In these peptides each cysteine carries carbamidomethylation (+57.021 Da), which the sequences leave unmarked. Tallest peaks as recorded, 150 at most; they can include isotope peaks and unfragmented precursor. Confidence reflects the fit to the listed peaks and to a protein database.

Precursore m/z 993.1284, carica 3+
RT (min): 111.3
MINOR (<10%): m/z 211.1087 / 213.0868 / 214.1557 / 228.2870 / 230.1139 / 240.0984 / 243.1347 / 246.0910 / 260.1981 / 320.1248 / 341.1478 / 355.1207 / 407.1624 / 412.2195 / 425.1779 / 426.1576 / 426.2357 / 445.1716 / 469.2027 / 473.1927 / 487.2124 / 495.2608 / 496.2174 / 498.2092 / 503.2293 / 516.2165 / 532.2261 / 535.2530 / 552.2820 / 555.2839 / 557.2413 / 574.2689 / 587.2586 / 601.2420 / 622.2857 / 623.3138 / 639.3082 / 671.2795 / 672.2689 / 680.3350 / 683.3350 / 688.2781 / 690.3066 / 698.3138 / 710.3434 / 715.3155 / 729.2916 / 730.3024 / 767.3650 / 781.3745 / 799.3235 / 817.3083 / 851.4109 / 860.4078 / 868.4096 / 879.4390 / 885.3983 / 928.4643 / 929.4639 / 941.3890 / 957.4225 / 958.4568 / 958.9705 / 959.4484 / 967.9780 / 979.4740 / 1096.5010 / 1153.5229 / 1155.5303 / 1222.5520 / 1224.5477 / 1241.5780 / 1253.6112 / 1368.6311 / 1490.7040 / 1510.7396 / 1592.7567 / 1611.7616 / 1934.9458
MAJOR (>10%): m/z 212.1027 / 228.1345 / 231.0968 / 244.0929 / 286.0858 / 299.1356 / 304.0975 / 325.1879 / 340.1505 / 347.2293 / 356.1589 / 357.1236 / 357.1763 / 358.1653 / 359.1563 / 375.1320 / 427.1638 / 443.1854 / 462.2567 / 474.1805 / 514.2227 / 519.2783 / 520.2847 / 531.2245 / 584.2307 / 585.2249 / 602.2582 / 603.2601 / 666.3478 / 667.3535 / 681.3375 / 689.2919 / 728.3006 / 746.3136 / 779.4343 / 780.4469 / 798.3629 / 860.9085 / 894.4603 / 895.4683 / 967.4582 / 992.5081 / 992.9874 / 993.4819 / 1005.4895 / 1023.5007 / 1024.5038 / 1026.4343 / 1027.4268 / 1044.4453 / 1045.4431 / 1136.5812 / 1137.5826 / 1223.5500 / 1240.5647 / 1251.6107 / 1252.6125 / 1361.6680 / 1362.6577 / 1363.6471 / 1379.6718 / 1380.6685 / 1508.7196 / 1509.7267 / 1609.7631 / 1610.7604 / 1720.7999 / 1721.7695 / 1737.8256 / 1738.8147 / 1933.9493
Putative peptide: unassigned
Measured neutral mass: 2976.363 Da

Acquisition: Organism of origin: Bombyx mori. Sample details: material: whole animal; time: egg, freshly laid (white); stage: egg. Proteins were digested with trypsin. Acquisition: HCD on Orbitrap Exploris 480.